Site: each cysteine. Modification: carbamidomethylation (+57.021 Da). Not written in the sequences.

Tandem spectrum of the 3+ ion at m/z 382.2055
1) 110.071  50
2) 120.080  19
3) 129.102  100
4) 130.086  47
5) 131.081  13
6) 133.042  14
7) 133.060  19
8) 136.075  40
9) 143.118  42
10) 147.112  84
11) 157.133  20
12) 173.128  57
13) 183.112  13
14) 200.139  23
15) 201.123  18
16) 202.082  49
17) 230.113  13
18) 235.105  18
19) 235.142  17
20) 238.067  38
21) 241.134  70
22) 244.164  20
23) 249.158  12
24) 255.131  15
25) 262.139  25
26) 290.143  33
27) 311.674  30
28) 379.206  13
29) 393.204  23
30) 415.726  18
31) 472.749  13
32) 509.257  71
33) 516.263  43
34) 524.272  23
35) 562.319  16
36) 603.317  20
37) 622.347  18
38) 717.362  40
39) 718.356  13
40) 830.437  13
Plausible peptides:
#1 LSNLNADRNK - firm
Mods: none; Molecular formula: C46H81N17O17; Calculated mass: 1143.5996 Da; Bonds covered: 7 of 9; Residues whose order the peaks leave open: A6-R8
Fragment assignments:
y1	147.11
y2 2+	131.08
y5	603.32
y6	717.36
y7 2+	415.73
y8 2+	472.75
y9 2+	516.26
b2	201.12
y1-H2O	129.10
y1-NH3	130.09
b2-H2O	183.11
a2	173.13

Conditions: This sample is of Homo sapiens origin. Cleaved with trypsin. Fragmentation was carried out by HCD.